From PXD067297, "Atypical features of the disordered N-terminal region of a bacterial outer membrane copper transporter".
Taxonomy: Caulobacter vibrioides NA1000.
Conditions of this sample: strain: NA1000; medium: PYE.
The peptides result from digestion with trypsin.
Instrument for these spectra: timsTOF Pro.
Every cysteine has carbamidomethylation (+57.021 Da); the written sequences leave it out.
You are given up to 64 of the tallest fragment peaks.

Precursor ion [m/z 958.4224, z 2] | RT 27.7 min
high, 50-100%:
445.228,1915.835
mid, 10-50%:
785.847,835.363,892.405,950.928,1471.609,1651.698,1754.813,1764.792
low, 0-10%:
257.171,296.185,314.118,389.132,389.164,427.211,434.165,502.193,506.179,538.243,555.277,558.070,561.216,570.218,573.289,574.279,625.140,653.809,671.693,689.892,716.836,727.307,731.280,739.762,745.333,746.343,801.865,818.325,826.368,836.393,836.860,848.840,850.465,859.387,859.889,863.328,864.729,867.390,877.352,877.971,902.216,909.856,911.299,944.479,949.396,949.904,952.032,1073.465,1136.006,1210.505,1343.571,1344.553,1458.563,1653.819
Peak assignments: 445.228 y(4) | 573.289 y(5) +Q | 745.333 y(7) +GD | 570.218 b(5) | 1343.571 b(12) | 1471.609 b(13) +Q | 835.363 b(15) 2+ +PT | 427.211 y(4)-H2O | 555.277 y(5)-H2O | 1210.505 b(11)-H2O | 727.307 b(13)-H2O 2+ | 1651.698 b(15)-H2O | 826.368 b(15)-H2O 2+ | 1764.792 b(16)-H2O | 949.904 precursor-NH3 2+ | 1915.835 precursor
Candidates: {"GYM[+15.9949]TTIHSYTGDQPTLD": "75%", "another sequence or form": "25%"}